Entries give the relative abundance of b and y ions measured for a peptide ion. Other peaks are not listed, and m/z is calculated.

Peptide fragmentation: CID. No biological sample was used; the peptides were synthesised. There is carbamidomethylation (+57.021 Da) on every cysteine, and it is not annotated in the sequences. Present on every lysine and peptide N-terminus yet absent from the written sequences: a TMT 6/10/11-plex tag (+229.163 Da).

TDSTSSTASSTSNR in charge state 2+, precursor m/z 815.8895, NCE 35
• 1456.660 = 14 [b13]
• 1342.617 = 2 [b12]
• 1300.561 = 14 [y13]
• 1255.585 = 7 [b11]
• 1185.534 = 100 [y12]
• 1154.537 = 9 [b10]
• 1098.502 = 13 [y11]
• 1067.505 = 12 [b9]
• 997.454 = 19 [y10]
• 980.473 = 24 [b8]
• 910.422 = 12 [y9]
• 909.436 = 6 [b7]
• 823.390 = 2 [y8]
• 808.389 = 17 [b6]
• 722.343 = 8 [y7]
• 721.357 = 10 [b5]
• 651.306 = 12 [y6]
• 650.784 = 1 [y13++]
• 634.325 = 8 [b4]
• 564.274 = 6 [y5]
• 549.755 = 2 [y11++]
• 533.277 = 5 [b3]
• 499.231 = 1 [y10++]
• 477.242 = 4 [y4]
• 446.245 = 81 [b2]
• 376.194 = 4 [y3]
• 331.218 = 8 [b1]

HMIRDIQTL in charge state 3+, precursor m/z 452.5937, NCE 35
• 612.840 = 100 [b8++]
• 562.316 = 97 [b7++]
• 498.270 = 9 [b2]
• 384.231 = 2 [b4++]
• 367.229 = 2 [b1]
• 233.150 = 16 [y2]
• 132.102 = 3 [y1]

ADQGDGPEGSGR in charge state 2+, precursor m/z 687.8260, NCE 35
• 1200.533 = 11 [b11]
• 1143.512 = 2 [b10]
• 1074.445 = 5 [y11]
• 1056.479 = 3 [b9]
• 999.458 = 16 [b8]
• 959.418 = 15 [y10]
• 870.415 = 3 [b7]
• 831.359 = 5 [y9]
• 774.338 = 1 [y8]
• 773.363 = 2 [b6]
• 716.341 = 86 [b5]
• 659.311 = 100 [y7]
• 602.289 = 5 [y6]
• 601.314 = 7 [b4]
• 544.293 = 4 [b3]
• 537.726 = 3 [y11++]
• 416.234 = 28 [b2]
• 376.194 = 14 [y4]
• 330.159 = 2 [y7++]
• 301.207 = 3 [b1]
• 232.140 = 2 [y2]

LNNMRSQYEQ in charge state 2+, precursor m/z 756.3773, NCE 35
• 1365.678 = 6 [b9]
• 1169.500 = 12 [y9]
• 1055.458 = 6 [y8]
• 858.482 = 6 [b5]
• 702.381 = 19 [b4]
• 683.343 = 100 [b9++]
• 654.273 = 6 [y5]
• 618.821 = 19 [b8++]
• 571.340 = 12 [b3]
• 537.290 = 6 [b7++]
• 528.232 = 6 [y8++]
• 457.297 = 6 [b2]
• 343.254 = 6 [b1]